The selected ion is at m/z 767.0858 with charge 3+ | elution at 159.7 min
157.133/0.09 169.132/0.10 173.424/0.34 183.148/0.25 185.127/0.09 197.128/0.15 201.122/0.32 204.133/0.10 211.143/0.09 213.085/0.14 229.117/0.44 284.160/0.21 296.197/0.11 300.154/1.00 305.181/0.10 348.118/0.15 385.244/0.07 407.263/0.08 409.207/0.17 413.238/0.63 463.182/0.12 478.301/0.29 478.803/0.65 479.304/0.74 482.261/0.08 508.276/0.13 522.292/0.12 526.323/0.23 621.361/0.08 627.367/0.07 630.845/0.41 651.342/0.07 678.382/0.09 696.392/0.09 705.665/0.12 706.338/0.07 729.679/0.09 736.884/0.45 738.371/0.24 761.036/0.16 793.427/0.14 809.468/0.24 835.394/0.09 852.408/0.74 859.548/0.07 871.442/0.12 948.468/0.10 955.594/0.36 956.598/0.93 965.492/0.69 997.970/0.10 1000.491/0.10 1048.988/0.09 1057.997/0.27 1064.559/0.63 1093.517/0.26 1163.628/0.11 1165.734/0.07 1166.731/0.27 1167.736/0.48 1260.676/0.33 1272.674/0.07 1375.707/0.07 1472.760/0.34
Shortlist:
1) DLALITSLPDPVVLNSEDFIK | 0.99
Mods: none; Theoretical neutral mass: 2298.2359 Da; Intensity explained: 58%; Observed mass: 2298.236 Da; Order taken from the database: D1-L2, S16-E17, F19-K21
Fragment ions:
300.154  b3
852.408  y7
965.492  y8
413.238  b4
1064.559  y9
736.884  y13++
229.117  b2
630.845  y11++
1472.760  y13
1260.676  y11
201.122  a2
183.148  int LP-CO
738.371  y6
809.468  b8-H2O
526.323  b5
409.207  int PDPV
197.128  int PV
213.085  int PD
793.427  y14++
508.276  int PDPVV
522.292  y4
1163.628  y10
296.197  int PVV
169.132  int PV-CO
204.133  y3++
948.468  y8-NH3
211.143  int LP
157.133  int LA-CO
696.392  b7-H2O
185.127  int LA
621.361  int PDPVVL
407.263  y3
385.244  a4
1375.707  y12
627.367  b6

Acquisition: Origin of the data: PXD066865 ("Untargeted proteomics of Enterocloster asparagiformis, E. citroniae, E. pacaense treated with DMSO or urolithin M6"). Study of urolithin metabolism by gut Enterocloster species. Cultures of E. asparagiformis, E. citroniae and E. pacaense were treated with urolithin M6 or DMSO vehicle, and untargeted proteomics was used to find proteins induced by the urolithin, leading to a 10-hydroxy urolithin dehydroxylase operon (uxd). Sample conditions: material: cell lysate; treatment: vehicle (DMSO); time: 4 h. The protein sample was treated with trypsin for digestion. The peptides were measured on Orbitrap Fusion.